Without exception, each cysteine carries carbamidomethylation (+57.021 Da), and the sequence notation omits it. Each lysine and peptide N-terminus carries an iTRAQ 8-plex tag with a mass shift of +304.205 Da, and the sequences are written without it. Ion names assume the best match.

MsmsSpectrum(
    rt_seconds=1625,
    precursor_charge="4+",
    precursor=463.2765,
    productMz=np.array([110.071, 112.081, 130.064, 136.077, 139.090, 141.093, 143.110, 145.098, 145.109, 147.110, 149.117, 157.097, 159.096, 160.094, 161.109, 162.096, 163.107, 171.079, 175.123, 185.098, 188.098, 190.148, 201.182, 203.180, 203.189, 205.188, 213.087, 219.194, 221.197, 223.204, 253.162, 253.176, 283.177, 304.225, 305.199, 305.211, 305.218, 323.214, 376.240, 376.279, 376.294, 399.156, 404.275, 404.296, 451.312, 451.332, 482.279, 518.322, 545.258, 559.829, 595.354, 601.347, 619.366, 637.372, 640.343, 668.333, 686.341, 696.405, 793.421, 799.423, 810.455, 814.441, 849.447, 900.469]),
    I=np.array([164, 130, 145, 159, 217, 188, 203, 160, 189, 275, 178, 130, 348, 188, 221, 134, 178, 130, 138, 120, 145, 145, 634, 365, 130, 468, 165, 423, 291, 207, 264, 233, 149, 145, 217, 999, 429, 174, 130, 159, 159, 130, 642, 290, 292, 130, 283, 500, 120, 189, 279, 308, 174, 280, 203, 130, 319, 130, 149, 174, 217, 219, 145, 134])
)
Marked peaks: [(451.312, "y1"), (637.372, "y3"), (849.447, "y5"), (559.829, "y7++"), (404.275, "b1"), (518.322, "b2"), (619.366, "b3"), (601.347, "b3-H2O"), (376.279, "a1"), (305.211, "cleaved tag")]
Proposed sequence: VNTLIRPDGEK (secure)
Molecular formula: C67[13C]14H140N22[15N]2O24
Theoretical neutral mass: 1849.0883 Da
Error: -6.1 ppm
Intensity explained: 24%
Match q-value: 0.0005
Protein's organism: Felis catus

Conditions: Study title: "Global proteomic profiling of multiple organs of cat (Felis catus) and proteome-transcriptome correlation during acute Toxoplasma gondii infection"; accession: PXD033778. Sample origin: Felis catus. Sample details: time: 7 days post-infection. Proteolysis was carried out with trypsin. What were the spectra measured on? TripleTOF 5600.